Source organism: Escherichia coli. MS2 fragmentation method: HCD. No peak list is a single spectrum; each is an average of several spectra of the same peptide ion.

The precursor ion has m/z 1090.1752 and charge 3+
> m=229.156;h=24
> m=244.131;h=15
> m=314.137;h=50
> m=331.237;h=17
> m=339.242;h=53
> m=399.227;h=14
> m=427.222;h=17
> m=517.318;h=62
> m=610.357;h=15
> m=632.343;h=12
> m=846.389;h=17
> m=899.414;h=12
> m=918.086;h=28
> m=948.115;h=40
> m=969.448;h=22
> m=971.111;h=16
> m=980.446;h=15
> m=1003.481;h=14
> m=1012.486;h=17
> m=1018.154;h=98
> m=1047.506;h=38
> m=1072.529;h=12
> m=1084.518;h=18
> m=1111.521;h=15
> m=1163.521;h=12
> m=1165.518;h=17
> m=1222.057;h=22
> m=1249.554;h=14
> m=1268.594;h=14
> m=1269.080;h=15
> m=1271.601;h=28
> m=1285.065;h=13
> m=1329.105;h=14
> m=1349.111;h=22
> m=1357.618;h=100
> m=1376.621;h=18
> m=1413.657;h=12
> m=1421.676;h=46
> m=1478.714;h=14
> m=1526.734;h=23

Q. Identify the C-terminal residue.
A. Residue: lysine (K).

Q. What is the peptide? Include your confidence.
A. SEPIKGDVLNYDEVMERMDHFMDWLAK [99%]

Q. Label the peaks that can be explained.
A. [(314.137, "b3"), (331.237, "y3"), (339.242, "internal-PIK"), (399.227, "a4"), (427.222, "b4"), (517.318, "y4"), (610.357, "internal-PIKGDV"), (632.343, "y5"), (846.389, "y13-H2O++"), (969.448, "y15++"), (1018.154, "y25+++"), (1084.518, "precursor-NH3+++"), (1111.521, "b19++"), (1165.518, "y18++"), (1222.057, "y19++"), (1271.601, "y20++"), (1329.105, "y21++"), (1349.111, "y22-NH3++"), (1357.618, "y22++"), (1376.621, "b23++"), (1421.676, "y23++"), (1526.734, "y25++")]